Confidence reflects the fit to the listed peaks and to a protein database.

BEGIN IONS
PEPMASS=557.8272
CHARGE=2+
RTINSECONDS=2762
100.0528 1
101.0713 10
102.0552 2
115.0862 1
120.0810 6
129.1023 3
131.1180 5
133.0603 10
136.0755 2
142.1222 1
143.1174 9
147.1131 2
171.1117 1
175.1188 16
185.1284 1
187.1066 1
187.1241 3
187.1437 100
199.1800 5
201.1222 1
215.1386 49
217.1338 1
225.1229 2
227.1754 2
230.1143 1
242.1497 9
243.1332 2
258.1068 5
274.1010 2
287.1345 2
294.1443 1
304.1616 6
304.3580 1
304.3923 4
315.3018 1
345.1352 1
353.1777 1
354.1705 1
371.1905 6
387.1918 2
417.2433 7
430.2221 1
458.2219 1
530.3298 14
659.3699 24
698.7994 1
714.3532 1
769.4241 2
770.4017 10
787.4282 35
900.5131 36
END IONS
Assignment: TLIQELIER (secure)
Formula: C49H87N13O16; Explained intensity: 83%; Bond coverage: 7 of 8; Neutral mass: 1113.640 Da; Order not fixed by the main ion series: T1-L2
Fragment annotation: {"101.0713": "imm Q", "102.0552": "imm E", "175.1188": "y1", "187.1437": "a2", "199.1800": "int. LI-CO", "215.1386": "b2", "225.1229": "int. EL-H2O", "227.1754": "int. LI", "230.1143": "int. QE-CO", "242.1497": "int. IQ", "243.1332": "int. EL", "258.1068": "int. QE", "287.1345": "y2-NH3", "304.1616": "y2", "371.1905": "int. IQE", "417.2433": "y3", "530.3298": "y4", "659.3699": "y5", "769.4241": "y6-H2O", "770.4017": "y6-NH3", "787.4282": "y6", "900.5131": "y7"}

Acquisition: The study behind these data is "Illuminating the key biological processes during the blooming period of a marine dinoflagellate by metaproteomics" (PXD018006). In terms of species, the sample is from Prorocentrum donghaiense. Experimental condition: material: cells (field phytoplankton); setting: coastal sea, dinoflagellate bloom area; extract: tryptic peptides, high-pH reversed-phase fraction. The protein sample was treated with trypsin for digestion. Spectra were acquired by HCD fragmentation; the instrument was Q Exactive HF.